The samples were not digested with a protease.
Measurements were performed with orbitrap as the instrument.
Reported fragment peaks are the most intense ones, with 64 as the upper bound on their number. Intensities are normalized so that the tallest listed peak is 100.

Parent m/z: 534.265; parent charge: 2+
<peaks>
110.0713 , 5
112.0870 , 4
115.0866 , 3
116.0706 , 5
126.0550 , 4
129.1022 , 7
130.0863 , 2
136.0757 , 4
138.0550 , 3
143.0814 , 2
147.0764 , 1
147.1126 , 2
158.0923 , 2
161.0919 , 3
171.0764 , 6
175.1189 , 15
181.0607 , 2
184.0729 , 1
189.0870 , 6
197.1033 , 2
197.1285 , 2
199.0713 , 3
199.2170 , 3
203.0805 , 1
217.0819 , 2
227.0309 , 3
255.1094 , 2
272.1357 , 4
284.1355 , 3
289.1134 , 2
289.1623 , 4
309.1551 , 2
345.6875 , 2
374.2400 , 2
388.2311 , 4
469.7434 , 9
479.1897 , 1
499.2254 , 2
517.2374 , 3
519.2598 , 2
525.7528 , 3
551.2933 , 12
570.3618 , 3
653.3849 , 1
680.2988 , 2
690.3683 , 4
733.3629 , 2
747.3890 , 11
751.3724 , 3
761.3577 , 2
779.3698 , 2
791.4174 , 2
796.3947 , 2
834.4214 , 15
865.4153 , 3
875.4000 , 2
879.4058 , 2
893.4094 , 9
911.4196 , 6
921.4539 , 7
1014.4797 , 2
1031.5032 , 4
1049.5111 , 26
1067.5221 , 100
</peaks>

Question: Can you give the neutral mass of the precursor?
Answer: Evaluating 2 × (m/z − 1.00728) gives 1066.515 Da.

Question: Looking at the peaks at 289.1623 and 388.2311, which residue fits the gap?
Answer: The peaks are 99.0688 apart, matching valine (V) with residue mass 99.0684.

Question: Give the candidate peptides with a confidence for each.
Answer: ESSGRYVNR, probability 99%

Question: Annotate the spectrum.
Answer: imm R-NH3 = 112.0870, imm Y = 136.0757, y1-NH3 = 158.0923, y1 = 175.1189, a2 = 189.0870, b2-H2O = 199.0713, b2 = 217.0819, y2-NH3 = 272.1357, y2 = 289.1623, y5-NH3 2+ = 345.6875, y3 = 388.2311, y8 2+ = 469.7434, b5-H2O = 499.2254, b5 = 517.2374, prec-NH3 2+ = 525.7528, y4 = 551.2933, b6 = 680.2988, y5-NH3 = 690.3683, y6-NH3 = 747.3890, a7 = 751.3724, b7-H2O = 761.3577, b7 = 779.3698, y7-NH3 = 834.4214, a8 = 865.4153, b8-H2O = 875.4000, b8 = 893.4094, y8-NH3 = 921.4539, prec = 1067.5221

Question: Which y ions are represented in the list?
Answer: y1, y2, y3, y4 and y8.

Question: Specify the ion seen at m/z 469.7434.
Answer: m/z 469.7434 is y8 2+: the last 8 residues (SSGRYVNR), charge 2+.